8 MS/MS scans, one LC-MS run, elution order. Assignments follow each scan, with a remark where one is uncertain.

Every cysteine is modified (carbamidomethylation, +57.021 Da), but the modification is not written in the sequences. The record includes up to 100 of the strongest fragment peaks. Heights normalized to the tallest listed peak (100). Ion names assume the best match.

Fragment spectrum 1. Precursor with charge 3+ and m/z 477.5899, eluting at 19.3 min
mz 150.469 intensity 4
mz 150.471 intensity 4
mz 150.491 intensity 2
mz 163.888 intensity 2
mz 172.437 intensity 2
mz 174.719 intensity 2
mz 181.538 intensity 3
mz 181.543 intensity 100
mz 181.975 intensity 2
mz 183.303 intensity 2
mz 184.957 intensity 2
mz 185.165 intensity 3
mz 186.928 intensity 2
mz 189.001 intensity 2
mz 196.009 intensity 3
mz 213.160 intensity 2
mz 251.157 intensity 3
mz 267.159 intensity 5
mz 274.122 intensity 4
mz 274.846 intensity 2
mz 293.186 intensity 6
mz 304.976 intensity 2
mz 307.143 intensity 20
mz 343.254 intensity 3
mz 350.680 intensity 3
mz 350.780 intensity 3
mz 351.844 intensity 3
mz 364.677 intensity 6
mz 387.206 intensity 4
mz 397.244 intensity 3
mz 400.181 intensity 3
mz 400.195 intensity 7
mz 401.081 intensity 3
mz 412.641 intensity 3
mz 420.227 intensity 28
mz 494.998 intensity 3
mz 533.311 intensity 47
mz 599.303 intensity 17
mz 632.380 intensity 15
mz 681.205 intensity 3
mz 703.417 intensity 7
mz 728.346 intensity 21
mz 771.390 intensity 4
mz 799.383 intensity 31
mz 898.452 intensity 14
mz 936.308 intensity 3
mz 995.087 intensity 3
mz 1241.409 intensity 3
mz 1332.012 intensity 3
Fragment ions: 420.227 y3 +CIK | 533.311 y4 +L | 267.159 y4 2+ | 599.303 b5 | 898.452 b8 +IAD | 387.206 internal LCI
Match: EELQVIADLCIK - 80%
Precursor neutral mass: 1429.748 Da

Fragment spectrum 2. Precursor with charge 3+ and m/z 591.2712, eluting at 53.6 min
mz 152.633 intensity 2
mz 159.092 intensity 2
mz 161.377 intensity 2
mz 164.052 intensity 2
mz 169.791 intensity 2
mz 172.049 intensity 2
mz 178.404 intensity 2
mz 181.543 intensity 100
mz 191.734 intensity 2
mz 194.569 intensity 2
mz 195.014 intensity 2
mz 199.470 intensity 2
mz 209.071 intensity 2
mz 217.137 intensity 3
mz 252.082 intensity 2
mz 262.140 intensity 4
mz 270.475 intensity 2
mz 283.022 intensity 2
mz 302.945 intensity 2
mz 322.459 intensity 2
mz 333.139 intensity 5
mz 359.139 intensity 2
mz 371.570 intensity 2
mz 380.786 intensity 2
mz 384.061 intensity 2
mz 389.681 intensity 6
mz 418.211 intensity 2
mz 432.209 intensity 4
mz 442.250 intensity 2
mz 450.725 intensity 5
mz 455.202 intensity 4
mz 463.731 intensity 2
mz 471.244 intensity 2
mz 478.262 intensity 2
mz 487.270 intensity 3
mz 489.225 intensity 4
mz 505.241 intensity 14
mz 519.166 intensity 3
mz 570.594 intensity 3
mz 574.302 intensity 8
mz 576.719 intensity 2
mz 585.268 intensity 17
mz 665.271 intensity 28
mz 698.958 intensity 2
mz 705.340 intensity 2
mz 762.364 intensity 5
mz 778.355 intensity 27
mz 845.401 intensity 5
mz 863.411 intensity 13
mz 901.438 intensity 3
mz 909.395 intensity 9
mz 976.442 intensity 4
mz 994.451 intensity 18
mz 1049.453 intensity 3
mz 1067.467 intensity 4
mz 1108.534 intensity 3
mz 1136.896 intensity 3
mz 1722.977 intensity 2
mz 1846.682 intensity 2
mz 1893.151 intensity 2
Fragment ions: 778.355 y7 | 389.681 y7 2+ | 994.451 b9 | 1067.467 y9-H2O | 976.442 b9-H2O | 585.268 p-H2O 3+
Match: GM(+15.99)QVLAACFTEEGSQK - 60%
Precursor neutral mass: 1770.792 Da

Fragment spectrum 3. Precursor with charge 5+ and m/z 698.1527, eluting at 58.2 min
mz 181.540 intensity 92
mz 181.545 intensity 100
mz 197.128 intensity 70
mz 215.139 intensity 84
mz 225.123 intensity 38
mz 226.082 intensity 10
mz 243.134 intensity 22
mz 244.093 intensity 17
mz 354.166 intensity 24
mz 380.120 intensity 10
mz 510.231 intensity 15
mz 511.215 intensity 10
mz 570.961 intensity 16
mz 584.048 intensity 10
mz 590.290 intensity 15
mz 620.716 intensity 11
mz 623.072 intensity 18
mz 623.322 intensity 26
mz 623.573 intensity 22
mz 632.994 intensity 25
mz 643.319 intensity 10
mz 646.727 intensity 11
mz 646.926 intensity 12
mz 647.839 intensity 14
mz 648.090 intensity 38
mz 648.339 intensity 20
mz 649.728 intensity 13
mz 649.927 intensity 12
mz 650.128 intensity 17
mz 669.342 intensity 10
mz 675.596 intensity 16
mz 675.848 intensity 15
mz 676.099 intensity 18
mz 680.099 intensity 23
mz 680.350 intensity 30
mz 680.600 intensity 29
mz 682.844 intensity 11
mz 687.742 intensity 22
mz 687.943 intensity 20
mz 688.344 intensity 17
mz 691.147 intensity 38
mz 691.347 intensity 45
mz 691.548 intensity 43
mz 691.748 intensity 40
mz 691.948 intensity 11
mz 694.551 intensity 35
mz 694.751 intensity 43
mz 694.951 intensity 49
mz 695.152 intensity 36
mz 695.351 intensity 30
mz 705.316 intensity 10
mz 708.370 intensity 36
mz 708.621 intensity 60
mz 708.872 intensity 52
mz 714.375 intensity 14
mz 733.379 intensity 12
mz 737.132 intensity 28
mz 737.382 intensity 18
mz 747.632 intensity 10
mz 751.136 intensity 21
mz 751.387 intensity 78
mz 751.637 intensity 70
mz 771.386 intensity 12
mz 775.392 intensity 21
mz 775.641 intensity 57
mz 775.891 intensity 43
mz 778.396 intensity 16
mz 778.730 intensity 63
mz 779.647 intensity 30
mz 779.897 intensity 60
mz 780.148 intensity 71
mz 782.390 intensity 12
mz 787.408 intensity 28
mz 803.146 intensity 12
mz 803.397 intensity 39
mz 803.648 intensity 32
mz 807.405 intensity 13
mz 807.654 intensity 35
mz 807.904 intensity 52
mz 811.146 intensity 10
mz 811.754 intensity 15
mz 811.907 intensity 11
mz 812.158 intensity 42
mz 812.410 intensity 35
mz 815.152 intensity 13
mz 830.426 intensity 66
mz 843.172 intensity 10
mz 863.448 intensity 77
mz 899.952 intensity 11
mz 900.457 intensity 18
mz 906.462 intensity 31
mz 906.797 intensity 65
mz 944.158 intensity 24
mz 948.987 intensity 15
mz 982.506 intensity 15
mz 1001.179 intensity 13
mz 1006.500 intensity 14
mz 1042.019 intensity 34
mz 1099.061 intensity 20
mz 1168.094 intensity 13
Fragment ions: 590.290 y5 | 705.316 y6 +D | 787.408 y14 2+ | 570.961 y15 3+ +H | 948.987 y17 2+ +VS | 632.994 y17 3+ | 1006.500 y18 2+ +D | 1042.019 y19 2+ +A | 778.396 y21 3+ +HI | 830.426 y23 3+ +GV | 863.448 y24 3+ +V | 906.462 y25 3+ +E | 944.158 y26 3+ +L | 1001.179 y28 3+ +GN | 649.728 y30 5+ +EN | 243.134 b2 +EL | 225.123 b2-H2O | 354.166 b3-H2O | 215.139 a2 | 694.551 p-H2O 5+ | 694.751 p-NH3 5+ | 649.927 y30 5+ iso1 | 650.128 y30 5+ iso2 | 694.951 p-NH3 5+ iso1 | 695.152 p-NH3 5+ iso2 | 695.351 p-NH3 5+ iso3 | 906.797 y25 3+ iso1
Match: ELENGNLEVGVHIADVSHFIRPGNALDQESAR - 90%
Modifications: none | Precursor neutral mass: 3485.727 Da

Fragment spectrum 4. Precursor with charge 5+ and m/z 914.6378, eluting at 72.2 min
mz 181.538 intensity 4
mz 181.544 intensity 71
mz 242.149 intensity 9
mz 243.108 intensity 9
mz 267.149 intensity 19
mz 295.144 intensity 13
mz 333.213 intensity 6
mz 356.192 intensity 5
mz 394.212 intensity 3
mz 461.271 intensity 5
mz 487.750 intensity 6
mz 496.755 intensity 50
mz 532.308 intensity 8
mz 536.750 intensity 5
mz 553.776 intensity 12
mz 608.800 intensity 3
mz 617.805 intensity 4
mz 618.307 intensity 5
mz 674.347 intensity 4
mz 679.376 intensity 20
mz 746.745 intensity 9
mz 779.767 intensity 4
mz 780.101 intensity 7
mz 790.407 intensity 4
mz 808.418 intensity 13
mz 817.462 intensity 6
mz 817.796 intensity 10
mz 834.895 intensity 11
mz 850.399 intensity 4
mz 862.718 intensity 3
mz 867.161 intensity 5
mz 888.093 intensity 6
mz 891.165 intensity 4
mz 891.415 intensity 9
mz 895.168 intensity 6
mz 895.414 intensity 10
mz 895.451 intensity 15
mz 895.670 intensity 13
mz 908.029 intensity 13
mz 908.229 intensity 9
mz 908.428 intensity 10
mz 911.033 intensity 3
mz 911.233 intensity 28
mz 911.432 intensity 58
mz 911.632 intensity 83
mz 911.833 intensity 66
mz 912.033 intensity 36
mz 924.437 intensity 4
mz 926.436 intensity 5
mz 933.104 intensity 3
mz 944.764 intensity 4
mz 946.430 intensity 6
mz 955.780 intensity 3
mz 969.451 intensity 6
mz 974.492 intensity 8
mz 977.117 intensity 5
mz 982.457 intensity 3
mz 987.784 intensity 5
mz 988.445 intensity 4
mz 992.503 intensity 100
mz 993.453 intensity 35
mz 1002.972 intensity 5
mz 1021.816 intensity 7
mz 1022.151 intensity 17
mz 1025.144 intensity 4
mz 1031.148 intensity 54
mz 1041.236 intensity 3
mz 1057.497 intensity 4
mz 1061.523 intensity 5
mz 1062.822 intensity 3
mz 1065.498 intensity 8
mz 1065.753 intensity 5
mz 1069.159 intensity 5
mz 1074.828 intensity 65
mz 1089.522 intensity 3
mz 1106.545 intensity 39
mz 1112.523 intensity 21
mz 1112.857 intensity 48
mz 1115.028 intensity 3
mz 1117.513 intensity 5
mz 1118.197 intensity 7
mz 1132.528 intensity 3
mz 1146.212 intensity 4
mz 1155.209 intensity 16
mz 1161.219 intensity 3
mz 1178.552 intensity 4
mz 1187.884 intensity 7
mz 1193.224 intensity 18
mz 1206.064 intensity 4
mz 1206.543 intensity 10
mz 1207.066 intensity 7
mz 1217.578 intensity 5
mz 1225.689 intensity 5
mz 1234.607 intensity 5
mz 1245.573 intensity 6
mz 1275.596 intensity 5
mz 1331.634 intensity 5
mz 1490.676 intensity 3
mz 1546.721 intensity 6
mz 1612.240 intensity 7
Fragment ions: 333.213 y3 +SVK | 461.271 y4 +Q | 532.308 y5 +A | 679.376 y6 +F | 808.418 y7 +E | 895.451 y8 +S | 992.503 y9 +P | 496.755 y9 2+ | 1106.545 y10 +N | 553.776 y10 2+ | 1234.607 y11 +Q | 617.805 y11 2+ | 674.347 y12 2+ +L | 295.144 b2 +FF | 394.212 b3 +V | 924.437 b7 | 946.430 b16 2+ | 1002.972 b17 2+ +L | 1132.528 b20 2+ +STA | 1206.064 b21 2+ +F | 993.453 b26 3+ | 1031.148 b27 3+ +L | 1074.828 b28 3+ +M | 1112.523 b29 3+ +L | 1155.209 b30 3+ +Q | 1193.224 b31 3+ +N | 790.407 y7-H2O | 974.492 y9-H2O | 487.750 y9-H2O 2+ | 1089.522 y10-NH3 | 1217.578 y11-NH3 | 608.800 y11-H2O 2+ | 267.149 a2 | 911.033 p-H2O 5+ | 911.233 p-NH3 5+ | 242.149 internal LQ | 243.108 internal QN | 356.192 internal LQN | 618.307 y11 2+ iso1 | 911.432 p-NH3 5+ iso1 | 911.632 p-NH3 5+ iso2 | 911.833 p-NH3 5+ iso3 | 1112.857 b29 3+ iso1
Match: FFVVDCRPAEQYNAGHLSTAFHLDSDLMLQNPSEFAQSVK - 90%
Modifications: only the fixed ones | Precursor neutral mass: 4568.153 Da

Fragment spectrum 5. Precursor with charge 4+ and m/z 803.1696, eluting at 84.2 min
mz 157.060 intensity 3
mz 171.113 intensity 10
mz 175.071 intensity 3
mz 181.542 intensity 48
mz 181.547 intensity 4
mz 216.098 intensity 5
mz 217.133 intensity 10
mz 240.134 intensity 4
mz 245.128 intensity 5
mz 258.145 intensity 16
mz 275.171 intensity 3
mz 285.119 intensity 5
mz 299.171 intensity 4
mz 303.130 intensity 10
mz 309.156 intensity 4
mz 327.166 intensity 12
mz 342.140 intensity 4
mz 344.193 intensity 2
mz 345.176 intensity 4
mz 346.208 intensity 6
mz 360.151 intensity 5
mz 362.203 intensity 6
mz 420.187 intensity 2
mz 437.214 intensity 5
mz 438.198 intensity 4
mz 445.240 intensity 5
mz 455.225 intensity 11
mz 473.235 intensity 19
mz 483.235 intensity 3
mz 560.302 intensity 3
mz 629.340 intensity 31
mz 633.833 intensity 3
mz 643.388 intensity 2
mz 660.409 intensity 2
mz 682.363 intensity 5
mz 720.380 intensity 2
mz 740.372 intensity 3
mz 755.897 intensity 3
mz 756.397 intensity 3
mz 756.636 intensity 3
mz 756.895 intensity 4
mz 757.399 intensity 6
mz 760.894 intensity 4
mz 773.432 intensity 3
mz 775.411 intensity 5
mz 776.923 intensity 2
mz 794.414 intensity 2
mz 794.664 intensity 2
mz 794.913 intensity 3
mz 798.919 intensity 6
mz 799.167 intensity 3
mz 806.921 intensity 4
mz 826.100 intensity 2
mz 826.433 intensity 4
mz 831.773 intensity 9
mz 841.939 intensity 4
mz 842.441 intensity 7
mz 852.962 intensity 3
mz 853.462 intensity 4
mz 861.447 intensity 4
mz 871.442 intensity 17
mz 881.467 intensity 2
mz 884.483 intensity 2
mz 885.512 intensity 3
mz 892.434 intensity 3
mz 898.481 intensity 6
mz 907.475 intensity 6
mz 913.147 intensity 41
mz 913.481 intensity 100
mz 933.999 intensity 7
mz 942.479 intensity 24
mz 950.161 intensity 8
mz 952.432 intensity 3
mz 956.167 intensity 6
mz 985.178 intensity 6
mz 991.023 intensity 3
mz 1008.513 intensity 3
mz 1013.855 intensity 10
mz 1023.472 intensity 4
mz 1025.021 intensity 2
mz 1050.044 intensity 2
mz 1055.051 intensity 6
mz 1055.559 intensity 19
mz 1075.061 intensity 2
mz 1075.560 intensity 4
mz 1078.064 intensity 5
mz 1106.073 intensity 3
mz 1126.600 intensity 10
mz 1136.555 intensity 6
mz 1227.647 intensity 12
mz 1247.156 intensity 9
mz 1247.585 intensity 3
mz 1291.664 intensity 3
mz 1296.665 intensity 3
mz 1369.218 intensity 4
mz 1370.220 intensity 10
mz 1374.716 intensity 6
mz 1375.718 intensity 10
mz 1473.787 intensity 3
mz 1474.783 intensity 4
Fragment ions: 275.171 y2 +QK | 346.208 y3 +A | 629.340 y5 +PW | 757.399 y6 +Q | 871.442 y7 +N | 942.479 y8 +A | 1055.559 y9 +I | 1126.600 y10 +A | 1227.647 y11 +T | 1374.716 y12 +F | 1473.787 y13 +V | 1247.156 y22 2+ | 831.773 y22 3+ | 1369.218 y24 2+ +PF | 913.147 y24 3+ | 1013.855 y27 3+ +SSQ | 171.113 b2 +GI | 258.145 b3 +S | 345.176 b4 +S | 473.235 b5 +Q | 740.372 y6-NH3 | 240.134 b3-H2O | 327.166 b4-H2O | 455.225 b5-H2O | 445.240 a5 | 798.919 p-NH3 4+ | 157.060 internal SS-H2O | 175.071 internal SS | 216.098 internal SQ | 217.133 internal PF-CO | 245.128 internal PF | 285.119 internal SSQ-H2O | 299.171 internal IAN | 303.130 internal SSQ | 483.235 internal QPWA | 799.167 p-NH3 4+ iso1 | 913.481 y24 3+ iso1 | 1375.718 y12 iso1 | 1474.783 y13 iso1
Match: GISSQPFPELHCAALKVFTAIANQPWAQK - 99%
Modifications: only the fixed ones | Precursor neutral mass: 3208.649 Da

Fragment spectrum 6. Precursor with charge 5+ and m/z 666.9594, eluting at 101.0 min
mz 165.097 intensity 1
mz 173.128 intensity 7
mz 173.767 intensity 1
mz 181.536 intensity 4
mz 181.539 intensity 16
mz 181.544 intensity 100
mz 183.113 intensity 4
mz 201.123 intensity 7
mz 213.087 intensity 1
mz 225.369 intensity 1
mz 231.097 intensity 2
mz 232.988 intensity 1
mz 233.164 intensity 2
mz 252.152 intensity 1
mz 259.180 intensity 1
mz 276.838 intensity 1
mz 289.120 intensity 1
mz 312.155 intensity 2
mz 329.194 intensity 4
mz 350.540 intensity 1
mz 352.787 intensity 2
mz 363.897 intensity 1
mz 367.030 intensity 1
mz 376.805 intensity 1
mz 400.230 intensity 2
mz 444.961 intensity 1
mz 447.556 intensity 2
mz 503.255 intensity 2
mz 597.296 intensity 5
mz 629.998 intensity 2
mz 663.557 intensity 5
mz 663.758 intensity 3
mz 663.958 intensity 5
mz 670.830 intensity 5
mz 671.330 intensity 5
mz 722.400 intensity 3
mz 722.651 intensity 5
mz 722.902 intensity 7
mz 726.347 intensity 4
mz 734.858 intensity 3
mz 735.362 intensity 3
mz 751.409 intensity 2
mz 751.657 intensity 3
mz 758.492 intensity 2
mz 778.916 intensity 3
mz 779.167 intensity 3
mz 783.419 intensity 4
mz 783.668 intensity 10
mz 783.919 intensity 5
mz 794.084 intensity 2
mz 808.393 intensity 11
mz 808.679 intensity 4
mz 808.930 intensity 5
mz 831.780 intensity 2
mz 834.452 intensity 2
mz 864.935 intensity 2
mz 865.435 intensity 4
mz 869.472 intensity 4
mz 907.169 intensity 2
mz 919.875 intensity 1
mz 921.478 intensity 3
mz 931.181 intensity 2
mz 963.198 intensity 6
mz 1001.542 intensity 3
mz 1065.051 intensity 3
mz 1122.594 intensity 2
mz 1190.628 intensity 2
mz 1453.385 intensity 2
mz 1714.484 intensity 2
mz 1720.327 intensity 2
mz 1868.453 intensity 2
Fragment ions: 329.194 y3 +PGR | 400.230 y4 +A | 503.255 y9 2+ | 597.296 y11 2+ +ST | 670.830 y12 2+ +F | 447.556 y12 3+ | 734.858 y13 2+ +Q | 808.393 y14 2+ +F | 864.935 y15 2+ +L | 921.478 y16 2+ +L | 1065.051 y19 2+ +TSV | 201.123 b2 +VT | 726.347 y13-NH3 2+ | 183.113 b2-H2O | 312.155 b3-H2O | 173.128 a2 | 663.557 p-NH3 5+ | 663.758 p-NH3 5+ iso1 | 663.958 p-NH3 5+ iso2 | 671.330 y12 2+ iso1 | 735.362 y13 2+ iso1 | 865.435 y15 2+ iso1
Match: VTEDPALILHLTSVLLFQFSTHSMLHAPGR - 90%
Modifications: none | Precursor neutral mass: 3329.761 Da

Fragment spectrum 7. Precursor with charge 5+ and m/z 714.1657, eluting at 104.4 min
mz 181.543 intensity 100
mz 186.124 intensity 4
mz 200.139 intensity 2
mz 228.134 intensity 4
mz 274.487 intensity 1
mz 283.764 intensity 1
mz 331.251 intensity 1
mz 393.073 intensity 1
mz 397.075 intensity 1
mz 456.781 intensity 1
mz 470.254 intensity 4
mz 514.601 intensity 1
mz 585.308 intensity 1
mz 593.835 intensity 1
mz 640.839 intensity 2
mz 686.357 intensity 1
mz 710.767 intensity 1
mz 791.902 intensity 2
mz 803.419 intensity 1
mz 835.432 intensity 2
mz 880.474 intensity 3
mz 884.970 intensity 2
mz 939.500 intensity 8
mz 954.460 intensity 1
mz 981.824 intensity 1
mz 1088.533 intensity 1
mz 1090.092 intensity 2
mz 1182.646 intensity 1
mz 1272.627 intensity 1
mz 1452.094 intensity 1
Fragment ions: 585.308 y5 | 686.357 y6 +T | 939.500 y9 +PGV | 470.254 y9 2+ | 640.839 y12 2+ +NNL | 228.134 b2 +LN | 835.432 b15 2+ | 884.970 b16 2+ +V | 200.139 a2 | 710.767 p-NH3 5+
Match: LNIGDLQVTKETIEDVEEM(+15.99)LNNLPGVTSVHSR - 60%
Precursor neutral mass: 3565.792 Da

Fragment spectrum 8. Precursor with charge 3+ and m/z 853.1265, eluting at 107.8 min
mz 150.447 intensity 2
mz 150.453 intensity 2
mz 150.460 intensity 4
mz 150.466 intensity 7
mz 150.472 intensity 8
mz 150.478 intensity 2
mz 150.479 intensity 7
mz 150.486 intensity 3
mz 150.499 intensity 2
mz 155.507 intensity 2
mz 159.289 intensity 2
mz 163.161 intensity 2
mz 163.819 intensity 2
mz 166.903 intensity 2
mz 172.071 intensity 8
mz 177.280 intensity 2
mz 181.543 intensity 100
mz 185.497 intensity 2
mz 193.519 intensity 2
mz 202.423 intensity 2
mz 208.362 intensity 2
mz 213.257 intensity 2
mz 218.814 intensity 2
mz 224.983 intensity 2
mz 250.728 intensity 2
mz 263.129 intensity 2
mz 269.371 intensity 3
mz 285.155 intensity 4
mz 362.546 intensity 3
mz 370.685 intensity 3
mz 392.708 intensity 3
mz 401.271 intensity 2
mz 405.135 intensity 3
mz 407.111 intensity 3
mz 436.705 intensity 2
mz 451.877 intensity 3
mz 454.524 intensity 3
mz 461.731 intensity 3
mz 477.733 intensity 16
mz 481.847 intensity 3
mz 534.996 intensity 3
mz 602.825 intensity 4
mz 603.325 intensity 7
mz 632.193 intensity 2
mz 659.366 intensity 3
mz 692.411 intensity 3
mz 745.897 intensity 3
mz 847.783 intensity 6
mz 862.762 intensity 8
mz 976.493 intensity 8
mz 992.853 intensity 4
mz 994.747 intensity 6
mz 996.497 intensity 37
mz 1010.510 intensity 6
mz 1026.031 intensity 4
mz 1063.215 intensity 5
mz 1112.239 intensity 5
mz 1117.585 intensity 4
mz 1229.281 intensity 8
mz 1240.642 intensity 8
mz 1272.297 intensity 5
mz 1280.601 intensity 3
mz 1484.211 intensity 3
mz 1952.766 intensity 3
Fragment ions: 1240.642 y10 | 745.897 y12 2+ +HI | 602.825 b10 2+ | 659.366 b11 2+ +I
Match: IDRDVQILNHILDDIEFFITK - 60%
Precursor neutral mass: 2556.358 Da

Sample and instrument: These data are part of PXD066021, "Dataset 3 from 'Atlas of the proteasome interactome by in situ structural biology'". Species: Homo sapiens. The sample: strain: HCT116; material: cells; genotype: RPN11 biotin-TEV tagged knock-in; treatment: in situ SDA UV crosslinking. Proteins were subjected to digestion with trypsin. For these measurements the instrument was Orbitrap Eclipse.